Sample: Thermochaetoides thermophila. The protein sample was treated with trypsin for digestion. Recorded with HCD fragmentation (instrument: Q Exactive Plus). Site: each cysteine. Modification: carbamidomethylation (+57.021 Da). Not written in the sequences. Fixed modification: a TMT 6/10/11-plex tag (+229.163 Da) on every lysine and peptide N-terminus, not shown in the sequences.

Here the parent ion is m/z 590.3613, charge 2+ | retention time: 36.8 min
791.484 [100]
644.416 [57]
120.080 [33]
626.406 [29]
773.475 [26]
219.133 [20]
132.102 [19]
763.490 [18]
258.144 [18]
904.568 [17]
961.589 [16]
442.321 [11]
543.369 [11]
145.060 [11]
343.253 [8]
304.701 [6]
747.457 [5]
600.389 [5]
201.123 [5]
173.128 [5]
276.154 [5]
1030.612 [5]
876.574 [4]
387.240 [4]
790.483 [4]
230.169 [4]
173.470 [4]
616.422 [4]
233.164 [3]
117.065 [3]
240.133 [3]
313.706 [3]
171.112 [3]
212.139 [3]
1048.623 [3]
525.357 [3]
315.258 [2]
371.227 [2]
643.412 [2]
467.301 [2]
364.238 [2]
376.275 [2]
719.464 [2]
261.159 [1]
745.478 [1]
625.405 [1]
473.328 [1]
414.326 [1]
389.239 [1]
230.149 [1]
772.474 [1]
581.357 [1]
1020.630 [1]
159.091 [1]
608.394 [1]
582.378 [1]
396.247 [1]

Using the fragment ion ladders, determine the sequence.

The precursor, m/z 590.3613 with charge state 2+, has neutral mass 1178.708 Da.

y ladder from the C-terminus, baseline water + proton = 19.018:
y1 132.102: +113.084 = L/I
y2 219.133: +87.031 = S
y3 276.154: +57.021 = G
y4 389.239: +113.085 = L/I
MH+ minus the last y ion: 790.48 = residues left unassigned

b series, reading in from the N-terminus, initial value a proton (1.007):
b1 343.253: +342.246 = L/I with the terminal +229.16
b2 442.321: +99.068 = V
b3 543.369: +101.048 = T
b4 644.416: +101.047 = T
b5 791.484: +147.068 = F
b6 904.568: +113.084 = L/I
b7 961.589: +57.021 = G
b8 1048.623: +87.034 = S
From the last b ion to the whole peptide (MH+ - H2O): 113.08 = L/I

The spectrum is assigned to LVTTFIGSL, calculated mass 1178.711 Da. The masses do not tell L from I, so that choice is not read from the ladders.

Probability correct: 99%
Peak assignments:
y_1 +L 132.102
y_2 +S 219.133
y_3 +G 276.154
y_4 +I 389.239
b_1 +L 343.253
b_2 +V 442.321
b_3 +T 543.369
b_4 +T 644.416
b_5 +F 791.484
b_6 +I 904.568
b_7 +G 961.589
b_8 +S 1048.623
y_2-H2O 201.123
y_3-H2O 258.144
y_4-H2O 371.227
b_3-H2O 525.357
b_4-H2O 626.406
b_5-H2O 773.475
b_8-H2O 1030.612
a_1 315.258
a_2 414.326
a_4 616.422
a_5 763.490
a_6 876.574
a_8 1020.630
prec-H2O²⁺ 581.357
internal GS-CO 117.065
internal GS 145.060
internal IG 171.112
internal FI-CO 233.164
internal FI 261.159
immonium F 120.080
cleaved tag 230.169